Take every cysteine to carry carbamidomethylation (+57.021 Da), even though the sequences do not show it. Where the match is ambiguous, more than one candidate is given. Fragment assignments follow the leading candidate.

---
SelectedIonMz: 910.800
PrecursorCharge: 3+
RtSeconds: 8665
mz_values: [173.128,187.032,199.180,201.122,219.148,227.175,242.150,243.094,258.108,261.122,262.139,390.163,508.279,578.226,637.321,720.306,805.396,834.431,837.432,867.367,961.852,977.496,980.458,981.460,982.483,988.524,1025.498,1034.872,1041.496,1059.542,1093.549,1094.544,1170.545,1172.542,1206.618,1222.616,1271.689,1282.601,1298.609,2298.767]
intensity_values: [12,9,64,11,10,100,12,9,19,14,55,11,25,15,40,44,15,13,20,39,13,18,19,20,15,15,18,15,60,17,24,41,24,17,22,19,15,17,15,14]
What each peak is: 173.128 internal SI-CO, 199.180 a2, 201.122 internal SI, 227.175 b2, 242.150 internal LQ, 258.108 internal QE, 261.122 internal PY, 262.139 y2, 508.279 y4, 578.226 internal PYMGE, 637.321 y5, 837.432 y7, 977.496 y9-CH4SO, 988.524 b9, 1041.496 y9, 1059.542 b10, 1170.545 y10, 1206.618 b11, 1298.609 y11
Match: LLLPYMGEAAFLLQEGM[Oxidation]SIEFVDK
Certainty: 0.90
Alternative assignments: n/a
PTMs: oxidation on M17
Calculated mass: 2729.3696 Da
Matched intensity: 58%
Cleavages seen: 11 of 23
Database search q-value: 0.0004
Protein: enoyl-CoA hydratase (B9G79_09875, A0A1Z3N8R3)
Taxon: Bdellovibrio bacteriovorus
Measured neutral mass: 2729.378 Da

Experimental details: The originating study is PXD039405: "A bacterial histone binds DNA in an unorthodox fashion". Sample details: organism: Bdellovibrio bacteriovorus; material: cells; extract: whole cell extract; method: Q Exactive, HCD, 120 min gradient. The proteins had been digested by trypsin. Fragmented by HCD.